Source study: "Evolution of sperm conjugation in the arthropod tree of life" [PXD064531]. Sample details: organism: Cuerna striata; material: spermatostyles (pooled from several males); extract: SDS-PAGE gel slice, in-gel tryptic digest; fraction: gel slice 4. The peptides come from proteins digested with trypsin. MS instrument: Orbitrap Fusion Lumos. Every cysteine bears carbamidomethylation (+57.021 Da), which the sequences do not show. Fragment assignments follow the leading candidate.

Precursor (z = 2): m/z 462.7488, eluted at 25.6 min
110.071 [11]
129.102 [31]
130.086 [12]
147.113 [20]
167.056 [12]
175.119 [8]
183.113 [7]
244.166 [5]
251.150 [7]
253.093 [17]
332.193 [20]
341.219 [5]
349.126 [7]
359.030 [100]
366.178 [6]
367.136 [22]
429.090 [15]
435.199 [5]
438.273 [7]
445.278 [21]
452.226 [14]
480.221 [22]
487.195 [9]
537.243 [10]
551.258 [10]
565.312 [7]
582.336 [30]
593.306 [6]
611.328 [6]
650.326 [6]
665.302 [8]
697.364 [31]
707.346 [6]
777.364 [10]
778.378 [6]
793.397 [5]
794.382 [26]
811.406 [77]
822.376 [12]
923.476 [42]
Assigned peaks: 147.113 = y1 +K; 332.193 = y3 +GQ; 445.278 = y4 +L; 582.336 = y5 +H; 697.364 = y6 +D; 811.406 = y7 +N; 480.221 = b4; 593.306 = b5 +L; 650.326 = b6 +G; 778.378 = b7 +Q; 129.102 = y1-18; 130.086 = y1-17; 565.312 = y5-17; 793.397 = y7-18; 794.382 = y7-17; 452.226 = a4; 251.150 = internal HL; 253.093 = internal DH; 366.178 = internal DHL; 367.136 = internal NDH; 110.071 = immonium H
Best hit: INDHLGQK - confident, 99%
Modifications: none
Formula: C39H65N13O13
Theoretical neutral mass: 923.4825 Da
Intensity explained: 58%
Cleavages seen: 7 of 7
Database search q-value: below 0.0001
Order not fixed by the main ion series: none